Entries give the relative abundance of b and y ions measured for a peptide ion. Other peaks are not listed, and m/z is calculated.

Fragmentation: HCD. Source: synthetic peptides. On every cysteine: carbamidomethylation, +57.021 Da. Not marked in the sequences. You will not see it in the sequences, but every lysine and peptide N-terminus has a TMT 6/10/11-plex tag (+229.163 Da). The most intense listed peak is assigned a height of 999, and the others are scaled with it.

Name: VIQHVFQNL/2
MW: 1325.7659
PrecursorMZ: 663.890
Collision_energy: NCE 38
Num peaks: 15
132.102 20 y1
246.145 50 y2
329.239 100 b1
354.224 999 b4^2
374.203 20 y3
379.203 10 y6^2
403.758 390 b5^2
442.323 140 b2
477.292 100 b6^2
541.321 80 b7^2
570.381 789 b3
598.343 30 b8^2
707.440 430 b4
806.509 150 b5
953.577 30 b6

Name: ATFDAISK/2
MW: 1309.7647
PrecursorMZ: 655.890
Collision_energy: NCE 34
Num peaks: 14
301.207 380 b1
376.276 220 y1
402.255 250 b2
463.308 480 y2
549.323 120 b3
576.392 190 y3
647.429 879 y4
664.350 999 b4
735.387 310 b5
762.456 200 y5
848.472 260 b6
909.524 170 y6
935.504 100 b7
1010.572 270 y7

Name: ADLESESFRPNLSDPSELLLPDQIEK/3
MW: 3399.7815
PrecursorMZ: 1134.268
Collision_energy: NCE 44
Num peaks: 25
301.207 240 b1
376.276 549 y1
416.234 999 b2
505.318 410 y2
529.318 200 b3
618.402 150 y3
632.822 50 b9^2
658.361 380 b4
738.370 50 b11^2
745.393 190 b5
746.461 190 y4
838.428 30 b13^2
861.488 90 y5
874.436 250 b6
895.942 719 b14^2
944.468 50 b15^2
958.541 360 y6
961.468 200 b7
987.984 30 b16^2
1052.505 150 b17^2
1071.625 40 y7
1108.536 100 b8
1109.047 30 b18^2
1264.637 40 b9
1790.876 100 b14

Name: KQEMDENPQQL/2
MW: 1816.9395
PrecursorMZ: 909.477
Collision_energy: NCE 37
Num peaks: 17
132.102 30 y1
260.160 120 y2
388.219 20 y3
485.272 140 y4
545.802 949 b5^2
587.428 170 b1
610.323 380 b6^2
667.345 999 b7^2
715.487 70 b2
715.871 220 b8^2
779.900 170 b9^2
843.930 30 b10^2
975.570 50 b4
1090.597 230 b5
1219.639 110 b6
1333.682 270 b7
1558.794 10 b9

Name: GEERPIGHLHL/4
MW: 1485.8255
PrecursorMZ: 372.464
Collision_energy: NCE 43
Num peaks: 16
132.102 340 y1
260.156 50 y4^2
269.161 889 y2
287.192 739 b1
345.208 30 y6^2
351.193 999 b4^2
382.245 70 y3
399.719 250 b5^2
416.234 799 b2
456.261 110 b6^2
471.785 30 y8^2
484.772 440 b7^2
545.277 500 b3
553.301 290 b8^2
701.378 60 b4
968.536 110 b7